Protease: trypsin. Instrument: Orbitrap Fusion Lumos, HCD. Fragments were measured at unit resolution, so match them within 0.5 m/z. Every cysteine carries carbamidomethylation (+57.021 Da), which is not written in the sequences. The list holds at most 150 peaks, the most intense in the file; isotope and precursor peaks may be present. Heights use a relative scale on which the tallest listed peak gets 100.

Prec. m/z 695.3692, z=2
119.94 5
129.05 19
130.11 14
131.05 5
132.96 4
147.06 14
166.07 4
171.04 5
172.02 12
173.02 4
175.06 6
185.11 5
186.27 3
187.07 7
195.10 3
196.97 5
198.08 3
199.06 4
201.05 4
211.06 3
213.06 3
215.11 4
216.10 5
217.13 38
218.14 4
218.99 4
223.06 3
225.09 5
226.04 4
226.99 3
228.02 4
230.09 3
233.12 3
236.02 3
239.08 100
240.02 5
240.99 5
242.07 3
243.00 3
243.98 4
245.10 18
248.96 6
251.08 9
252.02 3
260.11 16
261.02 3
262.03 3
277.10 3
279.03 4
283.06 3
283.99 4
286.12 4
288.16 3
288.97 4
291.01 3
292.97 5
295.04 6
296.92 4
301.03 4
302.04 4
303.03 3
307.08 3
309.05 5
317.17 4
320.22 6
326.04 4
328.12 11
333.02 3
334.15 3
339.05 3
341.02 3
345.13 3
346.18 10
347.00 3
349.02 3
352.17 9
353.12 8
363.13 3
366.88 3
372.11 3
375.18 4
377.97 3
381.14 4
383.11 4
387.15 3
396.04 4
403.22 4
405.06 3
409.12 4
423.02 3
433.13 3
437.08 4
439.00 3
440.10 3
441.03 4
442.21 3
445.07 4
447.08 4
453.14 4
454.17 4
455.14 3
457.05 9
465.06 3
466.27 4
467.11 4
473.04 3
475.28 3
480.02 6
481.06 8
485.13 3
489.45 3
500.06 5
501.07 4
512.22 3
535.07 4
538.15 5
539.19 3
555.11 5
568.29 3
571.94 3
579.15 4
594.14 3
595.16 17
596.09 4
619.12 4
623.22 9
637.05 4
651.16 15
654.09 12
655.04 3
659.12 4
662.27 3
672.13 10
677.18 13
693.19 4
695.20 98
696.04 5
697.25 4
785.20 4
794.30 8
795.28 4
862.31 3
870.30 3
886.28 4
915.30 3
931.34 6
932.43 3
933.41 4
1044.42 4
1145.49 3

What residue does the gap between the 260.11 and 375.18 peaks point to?
Between the peaks lies a gap of 115.07, matching aspartate (D), for which the residue mass is 115.03.

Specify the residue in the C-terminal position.
That is lysine (K).

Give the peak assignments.
147.06 (y(1)) | 260.11 (y(2)) | 375.18 (y(3)) | 245.10 (b(2)) | 346.18 (b(3)) | 129.05 (y(1)-H2O) | 328.12 (b(3)-H2O) | 217.13 (a(2)) | 568.29 (a(5)) | 794.30 (y(7) or b(7)-NH3) | 119.94 (imm F)

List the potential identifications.
MITLHTNFGDIK (almost certain)

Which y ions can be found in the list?
y1, y2 and y3.